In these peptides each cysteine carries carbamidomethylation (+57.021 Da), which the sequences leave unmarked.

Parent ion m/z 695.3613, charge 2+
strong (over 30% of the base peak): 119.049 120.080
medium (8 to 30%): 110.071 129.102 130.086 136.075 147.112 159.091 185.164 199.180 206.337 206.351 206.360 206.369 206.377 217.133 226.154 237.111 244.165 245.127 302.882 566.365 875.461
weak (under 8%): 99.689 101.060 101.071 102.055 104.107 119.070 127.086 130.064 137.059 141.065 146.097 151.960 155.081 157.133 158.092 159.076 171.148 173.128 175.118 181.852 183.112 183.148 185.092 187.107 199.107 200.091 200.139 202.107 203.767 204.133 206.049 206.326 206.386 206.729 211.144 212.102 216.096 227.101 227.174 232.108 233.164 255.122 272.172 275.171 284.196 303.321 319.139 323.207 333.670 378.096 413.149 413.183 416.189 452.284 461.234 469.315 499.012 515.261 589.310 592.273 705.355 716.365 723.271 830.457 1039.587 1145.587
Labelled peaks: 147.11 y1 +K, 204.13 y2 +G, 275.17 y3 +A, 461.23 y5 +GE, 592.27 y6 +M, 705.36 y7 +L, 875.46 y9 +GL, 1145.59 y12 +GNV, 245.13 b2 +PF, 416.19 b4 +GN, 515.26 b5 +V, 129.10 y1-H2O, 130.09 y1-NH3, 187.11 y2-NH3, 217.13 a2, 284.20 internal GLL, 319.14 internal FGN, 102.06 immonium E, 120.08 immonium F
Shortlist:
#1 PFGNVGLLMGEAGK (very strong, 99%)
Mods: none | Formula: C62H100N16O18S | Mass error: -3.0 ppm | Backbone bonds with an ion: 9 of 13 | Taxon: Mus musculus

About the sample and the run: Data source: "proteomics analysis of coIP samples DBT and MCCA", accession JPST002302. Material from Mus musculus was analysed. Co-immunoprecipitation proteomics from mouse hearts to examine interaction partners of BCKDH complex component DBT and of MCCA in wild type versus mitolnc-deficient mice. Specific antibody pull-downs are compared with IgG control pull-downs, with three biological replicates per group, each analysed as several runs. Sample details: genotype: wild type; treatment: IgG control pull-down. The protein sample was treated with trypsin for digestion. MS2 spectra: HCD, acquired on Q Exactive.